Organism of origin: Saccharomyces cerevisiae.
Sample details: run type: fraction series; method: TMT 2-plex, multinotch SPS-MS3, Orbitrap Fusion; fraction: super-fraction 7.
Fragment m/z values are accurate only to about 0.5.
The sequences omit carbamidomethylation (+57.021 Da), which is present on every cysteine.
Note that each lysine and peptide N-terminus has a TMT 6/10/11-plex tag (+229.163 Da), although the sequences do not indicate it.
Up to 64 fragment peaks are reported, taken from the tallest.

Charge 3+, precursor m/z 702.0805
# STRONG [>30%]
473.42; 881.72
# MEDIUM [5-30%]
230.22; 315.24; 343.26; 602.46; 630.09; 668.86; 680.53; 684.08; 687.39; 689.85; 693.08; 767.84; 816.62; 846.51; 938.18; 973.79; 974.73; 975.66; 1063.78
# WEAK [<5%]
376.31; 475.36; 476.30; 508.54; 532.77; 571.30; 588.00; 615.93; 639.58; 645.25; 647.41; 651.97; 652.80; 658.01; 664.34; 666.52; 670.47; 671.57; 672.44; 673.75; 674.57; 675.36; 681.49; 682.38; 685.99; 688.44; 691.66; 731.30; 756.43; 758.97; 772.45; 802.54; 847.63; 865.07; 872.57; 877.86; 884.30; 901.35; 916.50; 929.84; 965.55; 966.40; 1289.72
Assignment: IPMCAVKFPEPK
Match probability: 0.99
Modifications: only the fixed ones; Formula: C89[13C]12H165N18[15N]3O22S2; Calculated mass: 2103.2193 Da; From protein: tRNA (guanine(37)-N(1))-methyltransferase (TRM5, P38793); Protein positions: 46-57; Precursor neutral mass: 2103.220 Da; Order taken from the database: P2-C4, V6-K7, F8-E10
Assignments: 315.24 = a1 | 343.26 = b1 | 376.31 = y1 | 473.42 = y2 | 630.09 = b7^2+ | 651.97 = y7^2+ | 687.39 = y8^2+ | 802.54 = b5 | 816.62 = b10^2+ | 846.51 = y5 | 847.63 = y5 13C | 865.07 = b11^2+ | 881.72 = y11^2+